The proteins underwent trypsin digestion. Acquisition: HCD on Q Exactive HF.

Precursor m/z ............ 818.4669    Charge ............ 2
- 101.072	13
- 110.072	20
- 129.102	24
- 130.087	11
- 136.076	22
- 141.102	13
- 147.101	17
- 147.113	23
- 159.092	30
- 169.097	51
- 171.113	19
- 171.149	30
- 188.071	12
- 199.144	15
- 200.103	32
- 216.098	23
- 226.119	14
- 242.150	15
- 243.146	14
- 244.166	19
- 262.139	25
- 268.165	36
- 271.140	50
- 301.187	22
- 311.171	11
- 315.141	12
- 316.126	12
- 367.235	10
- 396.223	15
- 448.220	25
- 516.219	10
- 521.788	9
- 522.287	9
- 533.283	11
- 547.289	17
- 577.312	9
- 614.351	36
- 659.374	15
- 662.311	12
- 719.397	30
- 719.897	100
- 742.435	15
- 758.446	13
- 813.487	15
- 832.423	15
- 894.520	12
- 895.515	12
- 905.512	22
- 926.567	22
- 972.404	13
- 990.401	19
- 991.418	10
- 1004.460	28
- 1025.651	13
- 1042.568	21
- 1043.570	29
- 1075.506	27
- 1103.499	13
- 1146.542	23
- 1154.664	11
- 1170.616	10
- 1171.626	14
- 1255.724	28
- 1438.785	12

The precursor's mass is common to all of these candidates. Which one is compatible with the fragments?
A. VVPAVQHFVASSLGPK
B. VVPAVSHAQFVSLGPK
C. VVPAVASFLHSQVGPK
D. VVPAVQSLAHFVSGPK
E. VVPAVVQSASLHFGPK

Answer: A

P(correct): 99%
Fragment ions:
mz,ion
268.165,int(VPA)
171.149,a2
719.397,y14(2+)
129.102,y1-H2O
147.113,y1
301.187,y3
905.512,y9
1042.568,y10
110.072,immonium H
244.166,y2
199.144,b2
659.374,y7
396.223,int(PAVQ)
1171.626,y11 13C
758.446,y8
101.072,immonium Q
130.087,y1-NH3
533.283,int(PAVQH)
367.235,b4
1170.616,y11
522.287,y10(2+) 13C
521.788,y10(2+)
Looks chimeric with: LGASYAAGDAVDVWDK/2 at m/z 819.39, with b2 171.113, b3 242.150, y2 262.139, y3 448.220, y4 547.289, y5 662.311, y7 832.423, y10 1075.506, y11 1146.542